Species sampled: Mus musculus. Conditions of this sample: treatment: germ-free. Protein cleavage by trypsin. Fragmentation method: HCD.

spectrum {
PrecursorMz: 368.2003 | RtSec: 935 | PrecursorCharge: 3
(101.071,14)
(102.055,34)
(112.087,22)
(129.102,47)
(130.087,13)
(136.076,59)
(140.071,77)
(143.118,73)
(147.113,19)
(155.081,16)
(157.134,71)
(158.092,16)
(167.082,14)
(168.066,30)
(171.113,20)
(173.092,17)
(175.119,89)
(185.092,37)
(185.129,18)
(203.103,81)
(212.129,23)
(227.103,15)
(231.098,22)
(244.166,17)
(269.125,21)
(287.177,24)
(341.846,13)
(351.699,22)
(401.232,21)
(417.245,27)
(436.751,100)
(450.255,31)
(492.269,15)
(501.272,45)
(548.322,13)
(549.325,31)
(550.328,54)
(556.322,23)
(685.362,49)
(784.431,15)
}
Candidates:
* TEAVERLER: 0.99
PTMs: none; Calculated mass: 1101.5778 Da; Explained intensity: 52%; Bond coverage: 7 of 8; Organism: Mus musculus; Precursor neutral mass: 1101.579 Da
Annotation: 102.055 E immonium; 112.087 R-NH3 immonium; 143.118 int AV-CO; 158.092 y1-NH3; 171.113 int AV; 175.119 y1; 203.103 a2; 231.098 b2; 287.177 y4^2+; 351.699 y5^2+; 401.232 y6^2+; 417.245 y3; 436.751 y7^2+; 492.269 y8-H2O^2+; 501.272 y8^2+; 556.322 y4-NH3; 685.362 y5-NH3; 784.431 y6-NH3